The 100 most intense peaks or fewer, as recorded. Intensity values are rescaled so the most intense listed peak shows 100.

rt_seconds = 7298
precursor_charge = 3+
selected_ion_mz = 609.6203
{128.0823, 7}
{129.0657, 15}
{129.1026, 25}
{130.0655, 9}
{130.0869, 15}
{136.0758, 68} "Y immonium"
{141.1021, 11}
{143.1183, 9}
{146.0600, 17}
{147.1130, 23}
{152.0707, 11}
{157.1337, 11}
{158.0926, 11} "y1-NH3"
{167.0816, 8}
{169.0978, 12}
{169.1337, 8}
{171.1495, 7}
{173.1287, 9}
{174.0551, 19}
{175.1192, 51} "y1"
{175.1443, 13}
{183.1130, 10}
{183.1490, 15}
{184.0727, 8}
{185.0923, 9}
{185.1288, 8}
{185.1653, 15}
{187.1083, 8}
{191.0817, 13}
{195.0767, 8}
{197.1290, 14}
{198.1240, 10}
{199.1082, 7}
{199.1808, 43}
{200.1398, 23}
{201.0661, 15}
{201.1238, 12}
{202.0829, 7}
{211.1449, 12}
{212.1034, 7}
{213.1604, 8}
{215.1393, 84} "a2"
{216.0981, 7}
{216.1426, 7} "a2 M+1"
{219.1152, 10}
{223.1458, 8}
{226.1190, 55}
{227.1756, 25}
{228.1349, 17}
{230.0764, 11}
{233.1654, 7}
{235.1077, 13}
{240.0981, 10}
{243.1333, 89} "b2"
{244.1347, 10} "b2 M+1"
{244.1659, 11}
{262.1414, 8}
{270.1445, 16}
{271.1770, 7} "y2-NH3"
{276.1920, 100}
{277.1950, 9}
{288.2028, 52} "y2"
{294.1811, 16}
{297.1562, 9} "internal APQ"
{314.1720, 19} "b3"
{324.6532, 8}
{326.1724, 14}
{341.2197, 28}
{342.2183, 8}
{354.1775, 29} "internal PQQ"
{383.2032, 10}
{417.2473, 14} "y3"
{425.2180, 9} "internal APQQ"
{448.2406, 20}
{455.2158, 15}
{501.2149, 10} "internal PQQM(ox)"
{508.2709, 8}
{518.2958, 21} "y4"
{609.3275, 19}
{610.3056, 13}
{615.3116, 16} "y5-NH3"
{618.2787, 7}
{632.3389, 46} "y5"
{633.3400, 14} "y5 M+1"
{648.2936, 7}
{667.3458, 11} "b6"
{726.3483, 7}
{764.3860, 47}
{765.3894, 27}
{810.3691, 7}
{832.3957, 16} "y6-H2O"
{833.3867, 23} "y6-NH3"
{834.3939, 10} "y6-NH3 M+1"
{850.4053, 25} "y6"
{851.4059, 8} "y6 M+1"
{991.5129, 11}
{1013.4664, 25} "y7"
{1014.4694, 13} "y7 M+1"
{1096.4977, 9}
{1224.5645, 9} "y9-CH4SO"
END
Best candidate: LEAPQQM(ox)YW(diox)NTELR
Confidence in the match: 0.90
PTMs: oxidation on M7 and dioxidation on W9; Error: +4.7 ppm; Explained intensity: 40%; Bond coverage: 10 of 13; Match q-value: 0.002; Observed mass: 1825.839 Da; Residues whose order the peaks leave open: L1-E2, P4-Q6

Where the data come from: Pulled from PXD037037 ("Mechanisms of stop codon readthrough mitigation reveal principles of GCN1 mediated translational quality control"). Species listed for the study: Caenorhabditis elegans and Homo sapiens. Digestion of the proteins employed trypsin. Spectra from Q Exactive HF, fragmentation method HCD.